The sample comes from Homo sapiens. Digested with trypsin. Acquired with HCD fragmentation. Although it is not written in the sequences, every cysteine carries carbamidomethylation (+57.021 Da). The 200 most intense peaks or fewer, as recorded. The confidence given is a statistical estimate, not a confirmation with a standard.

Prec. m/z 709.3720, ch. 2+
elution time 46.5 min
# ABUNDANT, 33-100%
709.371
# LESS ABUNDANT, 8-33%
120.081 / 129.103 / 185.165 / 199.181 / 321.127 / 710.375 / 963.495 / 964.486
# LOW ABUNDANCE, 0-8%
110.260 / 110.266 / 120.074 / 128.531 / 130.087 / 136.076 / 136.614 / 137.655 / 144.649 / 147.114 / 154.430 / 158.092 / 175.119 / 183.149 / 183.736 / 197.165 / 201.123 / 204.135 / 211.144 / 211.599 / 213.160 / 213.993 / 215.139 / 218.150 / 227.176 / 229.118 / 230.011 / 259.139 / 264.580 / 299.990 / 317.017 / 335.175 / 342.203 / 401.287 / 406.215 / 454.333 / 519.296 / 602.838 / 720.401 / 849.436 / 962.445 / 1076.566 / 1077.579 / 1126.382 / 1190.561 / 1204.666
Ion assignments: 147.114 is y1 | 204.135 is y2 | 335.175 is y3 | 406.215 is y4 | 519.296 is y5 | 227.176 is b2 | 342.203 is b3 | 129.103 is y1-H2O | 130.087 is y1-NH3 | 199.181 is a2
Proposed peptide: ILDIDNVDLAMGK as its M+1 isotope
Posterior probability: 85%
Other possibilities: something else (confidence 15%)
Modified residues: none; Chemical formula: C61H105N15O21S; Calculated monoisotopic mass: 1415.7330 Da; Share of listed intensity explained: 17%; Backbone bonds with an ion: 7 of 12; Order not shown by the fragments: I4-D8